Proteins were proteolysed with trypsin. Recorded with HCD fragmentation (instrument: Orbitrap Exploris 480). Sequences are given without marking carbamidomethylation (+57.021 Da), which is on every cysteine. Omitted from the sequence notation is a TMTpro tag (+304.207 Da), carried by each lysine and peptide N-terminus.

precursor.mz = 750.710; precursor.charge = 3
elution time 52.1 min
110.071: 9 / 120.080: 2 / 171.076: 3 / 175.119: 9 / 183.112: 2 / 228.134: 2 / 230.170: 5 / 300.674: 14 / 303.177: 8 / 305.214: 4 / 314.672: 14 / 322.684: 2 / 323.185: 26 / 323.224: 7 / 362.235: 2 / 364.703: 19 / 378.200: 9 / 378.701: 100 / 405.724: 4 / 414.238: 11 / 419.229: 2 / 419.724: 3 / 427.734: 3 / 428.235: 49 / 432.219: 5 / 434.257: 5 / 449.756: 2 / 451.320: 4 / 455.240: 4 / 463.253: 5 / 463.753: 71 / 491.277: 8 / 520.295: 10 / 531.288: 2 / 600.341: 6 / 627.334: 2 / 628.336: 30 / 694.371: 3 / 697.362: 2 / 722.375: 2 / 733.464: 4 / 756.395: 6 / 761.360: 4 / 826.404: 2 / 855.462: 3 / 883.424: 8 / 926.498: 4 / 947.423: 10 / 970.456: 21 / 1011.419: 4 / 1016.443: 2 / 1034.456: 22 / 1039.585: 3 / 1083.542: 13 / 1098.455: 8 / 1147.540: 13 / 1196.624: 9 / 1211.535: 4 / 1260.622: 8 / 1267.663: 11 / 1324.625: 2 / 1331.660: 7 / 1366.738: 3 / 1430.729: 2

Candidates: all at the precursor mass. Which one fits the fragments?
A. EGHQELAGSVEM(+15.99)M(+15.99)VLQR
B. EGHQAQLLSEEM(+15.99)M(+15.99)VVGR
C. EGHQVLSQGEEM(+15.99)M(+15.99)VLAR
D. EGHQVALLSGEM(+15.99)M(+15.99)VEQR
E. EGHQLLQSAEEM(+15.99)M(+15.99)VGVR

D: EGHQVALLSGEM(+15.99)M(+15.99)VEQR. Matching the b and y ions to the spectrum gives 8 for A, 7 for B, 10 for C, 20 for D and 7 for E.

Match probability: 99%
Assigned peaks: y1 175.119 | y2 303.177 | y3 432.219 | y4 531.288 | y8 1011.419 | y9 1098.455 | y10 1211.535 | y11 1324.625 | b1 434.257 | b2 491.277 | b3 628.336 | b3 2+ 314.672 | b4 756.395 | b4 2+ 378.701 | b5 855.462 | b5 2+ 428.235 | b6 926.498 | b6 2+ 463.753 | b7 1039.585 | b7 2+ 520.295 | y6-CH4SO 761.360 | y8-CH4SO 947.423 | y9-CH4SO 1034.456 | y10-CH4SO 1147.540 | y11-CH4SO 1260.622 | y12-CH4SO 1331.660 | y13-CH4SO 1430.729 | b5-H2O 2+ 419.229 | b5-NH3 2+ 419.724 | b6-NH3 2+ 455.240 | a3 600.341 | internal QV 228.134 | immonium H 110.071 | intact tag 305.214